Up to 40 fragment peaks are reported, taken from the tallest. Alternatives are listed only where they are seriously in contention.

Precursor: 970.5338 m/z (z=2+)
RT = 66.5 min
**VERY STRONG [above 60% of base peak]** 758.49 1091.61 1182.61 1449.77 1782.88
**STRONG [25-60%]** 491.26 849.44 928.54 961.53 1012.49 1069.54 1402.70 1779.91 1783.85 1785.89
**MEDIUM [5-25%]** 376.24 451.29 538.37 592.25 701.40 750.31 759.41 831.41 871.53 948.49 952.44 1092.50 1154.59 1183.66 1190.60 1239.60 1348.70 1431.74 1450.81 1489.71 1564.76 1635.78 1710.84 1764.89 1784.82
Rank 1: [TMTpro]-ADTGTVYGIGYSK[TMTpro]
P(correct): 0.99
Runners-up: none
Mods: a TMTpro tag on the N-terminus and a TMTpro tag on K13
Bond coverage: 11 of 12
Source protein: SD-repeat containing protein B domain-containing protein (KY5_0206c, A0A291Q152)
Residues: 215-227
Organism: Streptomyces formicae
Observed mass: 1939.053 Da
Order taken from the database: G4-T5
Annotated peaks: y4+ = 758.49 | y7+ = 1091.61 | b9+ = 1182.61 | y11+ = 1449.77 | y6+ = 928.54 | b6+ = 849.44 | b7+ = 1012.49 | b8+ = 1069.54 | b2+ = 491.26 | precursor-H2O++ = 961.53 | b11+ = 1402.70 | b5+ = 750.31 | y12+ = 1564.76 | y2+ = 538.37 | y8+ = 1190.60 | b10+ = 1239.60 | y10+ = 1348.70 | y5+ = 871.53 | b6-H2O+ = 831.41 | b12+ = 1489.71 | b1+ = 376.24 | y1+ = 451.29 | y3+ = 701.40 | a9+ = 1154.59 | y4+ isotope = 759.41 | b3+ = 592.25 | y11+ isotope = 1450.81 | y11-H2O+ = 1431.74 | y7+ isotope = 1092.50 | b9+ isotope = 1183.66

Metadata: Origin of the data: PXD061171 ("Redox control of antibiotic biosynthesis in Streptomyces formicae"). organism=Streptomyces formicae. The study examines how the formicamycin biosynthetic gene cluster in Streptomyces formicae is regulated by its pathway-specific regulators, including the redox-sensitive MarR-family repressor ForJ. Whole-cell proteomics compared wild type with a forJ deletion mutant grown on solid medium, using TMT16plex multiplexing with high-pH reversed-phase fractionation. For digestion, trypsin was used. The instrument in this experiment was Orbitrap Eclipse; ions were fragmented by CID. Fragment m/z values are accurate only to about 0.5.